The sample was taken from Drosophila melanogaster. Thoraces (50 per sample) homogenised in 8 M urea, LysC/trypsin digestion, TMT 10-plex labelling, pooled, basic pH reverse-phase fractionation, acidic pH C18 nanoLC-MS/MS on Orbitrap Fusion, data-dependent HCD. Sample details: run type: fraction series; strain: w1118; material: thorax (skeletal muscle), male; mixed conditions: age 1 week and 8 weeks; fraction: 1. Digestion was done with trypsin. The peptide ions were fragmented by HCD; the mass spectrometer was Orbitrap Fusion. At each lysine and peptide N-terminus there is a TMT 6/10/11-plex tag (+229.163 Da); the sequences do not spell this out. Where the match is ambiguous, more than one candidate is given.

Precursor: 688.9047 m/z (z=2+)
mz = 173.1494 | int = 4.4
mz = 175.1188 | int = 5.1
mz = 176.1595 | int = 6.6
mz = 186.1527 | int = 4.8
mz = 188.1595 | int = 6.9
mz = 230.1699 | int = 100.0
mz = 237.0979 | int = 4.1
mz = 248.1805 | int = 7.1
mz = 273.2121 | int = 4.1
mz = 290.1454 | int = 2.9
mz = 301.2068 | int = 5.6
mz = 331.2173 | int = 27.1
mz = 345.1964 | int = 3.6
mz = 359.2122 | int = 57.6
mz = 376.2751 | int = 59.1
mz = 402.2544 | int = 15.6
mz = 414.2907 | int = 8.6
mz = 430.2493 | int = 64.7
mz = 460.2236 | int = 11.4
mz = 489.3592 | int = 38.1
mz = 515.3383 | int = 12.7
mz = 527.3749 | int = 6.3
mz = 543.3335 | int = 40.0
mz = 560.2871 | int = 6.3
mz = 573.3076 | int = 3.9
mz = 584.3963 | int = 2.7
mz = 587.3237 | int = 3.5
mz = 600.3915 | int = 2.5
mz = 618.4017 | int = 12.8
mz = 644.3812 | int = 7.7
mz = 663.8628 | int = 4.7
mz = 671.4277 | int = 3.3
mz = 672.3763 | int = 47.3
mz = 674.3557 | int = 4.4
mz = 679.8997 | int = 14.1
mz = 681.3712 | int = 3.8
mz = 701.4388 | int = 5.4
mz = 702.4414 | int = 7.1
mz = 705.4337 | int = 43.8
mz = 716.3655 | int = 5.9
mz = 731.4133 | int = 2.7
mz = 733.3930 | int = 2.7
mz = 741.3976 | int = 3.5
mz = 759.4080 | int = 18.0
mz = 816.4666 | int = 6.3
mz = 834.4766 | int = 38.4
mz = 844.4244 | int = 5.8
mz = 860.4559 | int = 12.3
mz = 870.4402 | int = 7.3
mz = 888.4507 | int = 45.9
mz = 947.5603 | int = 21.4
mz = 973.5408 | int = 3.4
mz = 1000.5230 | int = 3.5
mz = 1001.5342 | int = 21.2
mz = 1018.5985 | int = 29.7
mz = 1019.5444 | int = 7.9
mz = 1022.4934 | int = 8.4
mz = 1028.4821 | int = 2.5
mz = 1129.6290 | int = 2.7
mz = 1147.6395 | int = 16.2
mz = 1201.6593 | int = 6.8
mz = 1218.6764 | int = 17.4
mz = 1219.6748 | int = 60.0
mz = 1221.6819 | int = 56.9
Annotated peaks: 376.2751 y1 +K | 489.3592 y2 +L | 618.4017 y3 +E | 705.4337 y4 +S | 834.4766 y5 +E | 947.5603 y6 +I | 1018.5985 y7 +A | 359.2122 b1 +E | 430.2493 b2 +A | 543.3335 b3 +I | 672.3763 b4 +E | 759.4080 b5 +S | 888.4507 b6 +E | 1001.5342 b7 +L | 600.3915 y3-18 | 816.4666 y5-18 | 741.3976 b5-18 | 870.4402 b6-18 | 331.2173 a1 | 402.2544 a2 | 515.3383 a3 | 644.3812 a4 | 731.4133 a5 | 860.4559 a6 | 973.5408 a7 | 679.8997 prec-18^2+ | 230.1699 cleaved tag
ID: EAIESELK
Posterior probability: 99%
Modifications: only the fixed ones; Elemental formula: C55[13C]8H107N11[15N]2O20; Calculated monoisotopic mass: 1375.7964 Da; Error: -1.2 ppm; Bonds covered: 7 of 7; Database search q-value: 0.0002; Order not fixed by the main ion series: none